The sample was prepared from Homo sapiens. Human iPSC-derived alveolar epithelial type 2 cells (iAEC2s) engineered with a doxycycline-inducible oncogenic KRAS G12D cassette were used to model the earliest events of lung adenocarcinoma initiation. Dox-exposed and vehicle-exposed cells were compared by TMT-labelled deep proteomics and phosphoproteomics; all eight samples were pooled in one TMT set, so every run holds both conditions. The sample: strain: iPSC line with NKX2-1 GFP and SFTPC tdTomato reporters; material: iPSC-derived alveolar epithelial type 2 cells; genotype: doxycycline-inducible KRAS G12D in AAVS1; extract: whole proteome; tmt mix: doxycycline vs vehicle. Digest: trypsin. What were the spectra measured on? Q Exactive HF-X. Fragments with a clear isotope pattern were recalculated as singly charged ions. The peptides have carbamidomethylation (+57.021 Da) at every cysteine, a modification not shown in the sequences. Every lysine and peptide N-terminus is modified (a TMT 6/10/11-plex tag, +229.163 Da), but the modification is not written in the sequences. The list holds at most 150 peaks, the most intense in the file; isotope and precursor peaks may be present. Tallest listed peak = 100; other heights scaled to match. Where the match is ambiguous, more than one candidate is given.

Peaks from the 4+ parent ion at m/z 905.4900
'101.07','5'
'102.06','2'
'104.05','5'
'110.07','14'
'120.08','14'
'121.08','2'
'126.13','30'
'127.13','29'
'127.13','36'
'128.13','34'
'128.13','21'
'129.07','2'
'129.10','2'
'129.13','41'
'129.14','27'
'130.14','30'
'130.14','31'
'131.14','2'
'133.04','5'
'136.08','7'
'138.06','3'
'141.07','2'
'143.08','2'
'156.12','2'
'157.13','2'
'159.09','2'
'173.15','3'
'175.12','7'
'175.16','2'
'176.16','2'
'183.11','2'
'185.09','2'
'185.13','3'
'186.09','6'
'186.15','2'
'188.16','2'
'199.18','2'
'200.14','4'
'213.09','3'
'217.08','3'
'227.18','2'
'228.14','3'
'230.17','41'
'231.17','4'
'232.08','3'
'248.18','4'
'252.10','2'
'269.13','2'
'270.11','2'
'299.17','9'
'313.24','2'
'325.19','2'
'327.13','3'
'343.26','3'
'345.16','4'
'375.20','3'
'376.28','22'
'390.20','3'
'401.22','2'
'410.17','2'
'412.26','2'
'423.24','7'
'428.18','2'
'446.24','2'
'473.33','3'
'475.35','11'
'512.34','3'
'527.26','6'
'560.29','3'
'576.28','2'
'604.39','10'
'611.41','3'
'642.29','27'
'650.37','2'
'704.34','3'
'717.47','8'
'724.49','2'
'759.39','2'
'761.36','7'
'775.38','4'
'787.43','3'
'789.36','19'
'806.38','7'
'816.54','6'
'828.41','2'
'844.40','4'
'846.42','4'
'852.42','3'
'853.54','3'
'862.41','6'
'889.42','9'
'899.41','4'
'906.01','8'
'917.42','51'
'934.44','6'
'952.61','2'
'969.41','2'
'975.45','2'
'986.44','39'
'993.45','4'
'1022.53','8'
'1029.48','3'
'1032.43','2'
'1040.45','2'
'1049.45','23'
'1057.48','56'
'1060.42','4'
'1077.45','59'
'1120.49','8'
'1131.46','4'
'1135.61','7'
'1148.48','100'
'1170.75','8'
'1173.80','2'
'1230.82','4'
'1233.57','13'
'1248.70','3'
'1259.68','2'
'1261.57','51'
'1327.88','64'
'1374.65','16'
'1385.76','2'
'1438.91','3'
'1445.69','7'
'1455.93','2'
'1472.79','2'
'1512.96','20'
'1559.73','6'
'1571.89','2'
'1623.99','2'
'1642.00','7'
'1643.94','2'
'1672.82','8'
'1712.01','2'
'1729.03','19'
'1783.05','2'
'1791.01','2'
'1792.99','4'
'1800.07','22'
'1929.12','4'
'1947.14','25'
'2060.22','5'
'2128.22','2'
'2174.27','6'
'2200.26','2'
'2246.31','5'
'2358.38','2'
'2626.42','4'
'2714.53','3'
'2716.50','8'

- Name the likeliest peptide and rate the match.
  1) CHDFQCALLANLFASEGQPGKVIEVK: 0.99

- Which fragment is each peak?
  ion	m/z
y1	376.28
y2	475.35
y3	604.39
y4	717.47
y5	816.54
y6	1173.80
y7	1230.82
y8	1327.88
y9	1455.93
y10	1512.96
y11	1642.00
y12	1729.03
y13	1800.07
y14	1947.14
y15	2060.22
y16	2174.27
y18	2358.38
b1	390.20
b2	527.26
b3	642.29
b4	789.36
b5	917.42
b6	1077.45
b7	1148.48
b8	1261.57
b9	1374.65
b10	1445.69
b11	1559.73
b12	1672.82
y9-NH3	1438.91
y11-H2O	1623.99
y12-NH3	1712.01
y13-NH3	1783.05
y14-H2O	1929.12
b5-H2O	899.41
b6-NH3	1060.42
b7-NH3	1131.46
a4	761.36
a5	889.42
a6	1049.45
a7	1120.49
a8	1233.57
internal-AL-CO	157.13
internal-AL	185.13
internal-AN	186.09
internal-LL-CO	199.18
internal-NL-CO	200.14
internal-SE	217.08
internal-LL	227.18
internal-NL	228.14
internal-CA	232.08
internal-LAN	299.17
internal-CAL	345.16
internal-NLF	375.20
internal-LLAN	412.26
internal-ANLF	446.24
internal-PGK	512.34
internal-PGKV	611.41
internal-PGKVI	724.49
internal-PGKVIE	853.54
immonium Q	101.07
immonium E	102.06
immonium H	110.07
immonium F	120.08
immonium C(cam)	133.04
cleaved tag	230.17
reporter ion	126.13
reporter ion	127.13
reporter ion	127.13
reporter ion	128.13
reporter ion	128.13
reporter ion	129.13
reporter ion	129.14
reporter ion	130.14
reporter ion	130.14
reporter ion	131.14
immonium F iso1	121.08
cleaved tag iso1	231.17

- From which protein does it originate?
  Ester hydrolase C11orf54 (C11orf54, Q9H0W9), residues 149 to 174.

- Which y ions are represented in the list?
  y1, y2, y3, y4, y5, y6, y7, y8, y9, y10, y11, y12, y13, y14, y15, y16 and y18.

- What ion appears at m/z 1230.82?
  m/z 1230.82 is due to y7, that is, the last 7 residues (GKVIEVK), charge 1+.